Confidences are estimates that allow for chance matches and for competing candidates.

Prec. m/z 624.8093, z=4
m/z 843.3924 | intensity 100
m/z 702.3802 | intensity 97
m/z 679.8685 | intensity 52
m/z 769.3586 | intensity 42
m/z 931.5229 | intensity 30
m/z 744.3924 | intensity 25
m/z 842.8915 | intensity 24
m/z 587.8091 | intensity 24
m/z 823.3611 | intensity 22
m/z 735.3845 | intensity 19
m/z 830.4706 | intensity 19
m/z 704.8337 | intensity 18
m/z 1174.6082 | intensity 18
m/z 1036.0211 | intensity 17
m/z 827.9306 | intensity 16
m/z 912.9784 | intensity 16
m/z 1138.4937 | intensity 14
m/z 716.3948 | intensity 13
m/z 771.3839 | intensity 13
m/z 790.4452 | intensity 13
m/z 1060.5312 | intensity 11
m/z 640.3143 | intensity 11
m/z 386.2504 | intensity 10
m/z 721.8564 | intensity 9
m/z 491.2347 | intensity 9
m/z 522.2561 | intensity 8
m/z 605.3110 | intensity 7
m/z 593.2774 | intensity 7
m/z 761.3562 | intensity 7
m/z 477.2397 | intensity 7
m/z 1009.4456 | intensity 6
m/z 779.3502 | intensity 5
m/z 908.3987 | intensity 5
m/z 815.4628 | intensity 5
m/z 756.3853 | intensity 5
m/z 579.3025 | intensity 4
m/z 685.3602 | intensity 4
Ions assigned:
mz,ion
702.3802,y5
679.8685,y11++
931.5229,y7
744.3924,y12++
587.8091,y9++
823.3611,b6
735.3845,y12-H2O++
830.4706,y6
1174.6082,y9
1138.4937,b8
522.2561,b4
593.2774,int KYWD
1009.4456,b7
579.3025,y9-NH3++
685.3602,y5-NH3
Best candidate: TEKYWDWELANETKPLWMR (99%)
PTMs: none | Formula: C116H166N28O32S | Error: +5.5 ppm | Explained intensity: 49% | Order not fixed by the main ion series: T1-Y4, W5-D6, L9-A10, N11-E12, P15-R19

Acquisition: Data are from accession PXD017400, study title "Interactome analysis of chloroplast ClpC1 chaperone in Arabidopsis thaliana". The sample is from Arabidopsis thaliana. In vivo substrate trapping of the chloroplast chaperone CLPC1 in Arabidopsis thaliana. Rosette leaf extracts from plants expressing STREPII-tagged CLPC1 wild type or a Walker B trap mutant were affinity purified and analysed by gel-slice LC-MS/MS to find enriched interactors. Protease used: trypsin. Tandem mass spectra were obtained on Q Exactive.